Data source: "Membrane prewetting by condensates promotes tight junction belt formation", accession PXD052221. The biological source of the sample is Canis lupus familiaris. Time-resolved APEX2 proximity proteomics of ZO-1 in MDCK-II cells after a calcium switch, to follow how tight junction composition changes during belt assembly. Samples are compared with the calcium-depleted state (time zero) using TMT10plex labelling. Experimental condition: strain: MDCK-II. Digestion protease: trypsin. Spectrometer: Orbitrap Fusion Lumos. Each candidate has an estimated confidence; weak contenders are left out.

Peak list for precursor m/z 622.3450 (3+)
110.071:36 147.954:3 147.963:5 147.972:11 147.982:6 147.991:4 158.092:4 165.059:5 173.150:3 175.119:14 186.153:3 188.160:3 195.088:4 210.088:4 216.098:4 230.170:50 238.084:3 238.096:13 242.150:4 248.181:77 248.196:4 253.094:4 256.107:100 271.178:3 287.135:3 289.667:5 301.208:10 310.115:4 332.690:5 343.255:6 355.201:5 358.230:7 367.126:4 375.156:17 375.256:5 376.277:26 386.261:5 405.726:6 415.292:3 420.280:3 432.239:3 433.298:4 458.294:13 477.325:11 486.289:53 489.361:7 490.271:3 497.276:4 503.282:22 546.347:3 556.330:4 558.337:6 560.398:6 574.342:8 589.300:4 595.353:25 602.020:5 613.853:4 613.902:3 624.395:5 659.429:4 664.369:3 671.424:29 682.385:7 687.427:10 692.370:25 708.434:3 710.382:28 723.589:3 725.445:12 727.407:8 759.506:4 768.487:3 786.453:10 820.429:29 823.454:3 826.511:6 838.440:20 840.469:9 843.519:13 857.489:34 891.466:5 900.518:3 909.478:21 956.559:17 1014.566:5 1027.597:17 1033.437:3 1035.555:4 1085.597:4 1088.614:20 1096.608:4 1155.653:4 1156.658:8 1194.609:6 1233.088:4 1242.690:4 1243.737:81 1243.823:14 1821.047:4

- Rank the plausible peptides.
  {"[TMT6plex]-AGQHSQAVADLQAALR": "99%"}

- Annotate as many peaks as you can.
  y1: 175.119
y5: 558.337
y6: 671.424
y7: 786.453
y8: 857.489
y9: 956.559
y10: 1027.597
y11: 1155.653
y12: 1242.690
b1: 301.208
b2: 358.230
b3: 486.289
b5: 710.382
b6: 838.440
b7: 909.478
b10: 1194.609
y1-NH3: 158.092
y2-NH3: 271.178
y8-NH3: 840.469
b5-H2O: 692.370
b6-H2O: 820.429
b7-H2O: 891.466
b10-NH3++: 589.300
a3: 458.294
a5: 682.385
int. AVA: 242.150
int. SQA: 287.135
H immonium: 110.071
tag ion: 230.170